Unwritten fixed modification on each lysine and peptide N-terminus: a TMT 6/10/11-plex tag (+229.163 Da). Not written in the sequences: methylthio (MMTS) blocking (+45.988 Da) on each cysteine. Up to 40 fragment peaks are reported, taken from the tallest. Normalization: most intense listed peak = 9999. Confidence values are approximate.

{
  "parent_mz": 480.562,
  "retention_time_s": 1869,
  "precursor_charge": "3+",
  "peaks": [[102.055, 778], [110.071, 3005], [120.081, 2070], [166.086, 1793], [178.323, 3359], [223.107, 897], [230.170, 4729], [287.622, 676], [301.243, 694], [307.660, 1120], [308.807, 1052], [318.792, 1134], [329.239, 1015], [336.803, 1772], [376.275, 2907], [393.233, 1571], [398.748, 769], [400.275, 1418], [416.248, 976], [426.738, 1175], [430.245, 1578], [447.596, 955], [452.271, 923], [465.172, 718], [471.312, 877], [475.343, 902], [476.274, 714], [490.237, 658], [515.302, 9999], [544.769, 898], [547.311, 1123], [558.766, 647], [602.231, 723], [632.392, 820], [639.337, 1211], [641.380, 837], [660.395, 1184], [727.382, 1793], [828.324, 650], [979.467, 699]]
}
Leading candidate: VADPDHDHTGF
Chance of being right: 99%
Modifications: only the fixed ones
Formula: C60[13C]4H91N16[15N]O21
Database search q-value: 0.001
Measured neutral mass: 1438.664 Da
Stretches of unproven order: H6-D7
Fragment ions: 166.09: y1, 223.11: y2, 828.32: y7, 329.24: b1, 400.28: b2, 515.30: b3, 727.38: b5, 979.47: b7, 490.24: b7++, 558.77: b8++, 301.24: a1, 465.17: int(DPDH), 602.23: int(PDHDH), 110.07: imm H, 120.08: imm F, 230.17: intact tag

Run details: Sample source (organism): Mus musculus. Conditions of this sample: strain: C57BL/6J; material: quadriceps muscle; extract: TiO2 phosphopeptide enrichment (acetyl-lysine flow-through); sex: female; mixed groups: young, aged, aged + Corylin, pooled reference. For digestion, trypsin was used. Source instrument: Orbitrap Fusion Lumos.